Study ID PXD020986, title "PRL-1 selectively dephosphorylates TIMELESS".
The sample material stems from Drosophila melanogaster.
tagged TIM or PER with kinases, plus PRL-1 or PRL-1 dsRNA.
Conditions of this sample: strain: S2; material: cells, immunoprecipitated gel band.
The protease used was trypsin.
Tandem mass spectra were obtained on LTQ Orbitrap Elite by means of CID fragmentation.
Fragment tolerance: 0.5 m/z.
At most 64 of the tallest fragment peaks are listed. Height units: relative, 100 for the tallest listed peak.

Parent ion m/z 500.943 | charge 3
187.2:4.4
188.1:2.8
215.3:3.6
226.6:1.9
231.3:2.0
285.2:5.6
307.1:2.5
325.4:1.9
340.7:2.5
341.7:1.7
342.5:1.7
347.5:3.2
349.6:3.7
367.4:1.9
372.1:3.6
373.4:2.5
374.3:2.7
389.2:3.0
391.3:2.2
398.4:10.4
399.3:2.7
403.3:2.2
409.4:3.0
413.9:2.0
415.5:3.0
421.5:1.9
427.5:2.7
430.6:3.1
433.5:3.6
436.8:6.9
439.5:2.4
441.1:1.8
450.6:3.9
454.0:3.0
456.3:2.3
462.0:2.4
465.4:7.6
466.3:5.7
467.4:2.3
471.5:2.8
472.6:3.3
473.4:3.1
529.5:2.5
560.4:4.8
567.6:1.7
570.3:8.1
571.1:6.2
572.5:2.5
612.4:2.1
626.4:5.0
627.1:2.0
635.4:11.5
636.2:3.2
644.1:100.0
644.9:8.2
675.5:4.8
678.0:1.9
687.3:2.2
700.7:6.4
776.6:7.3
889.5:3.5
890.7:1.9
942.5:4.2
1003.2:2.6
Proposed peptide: TLFHLLTDYLHK, near certain
Calculated mass: 1499.8136 Da
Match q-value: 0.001
Residues whose order the peaks leave open: T1-L2, H4-L5, Y9-K12
Interpreted peaks:
* 560.4 = y(4)
* 675.5 = y(5)
* 776.6 = y(6)
* 889.5 = y(7)
* 570.3 = y(9)++
* 644.1 = y(10)++
* 215.3 = b(2)
* 612.4 = b(5)
* 187.2 = a(2)
* 890.7 = y(7) M+1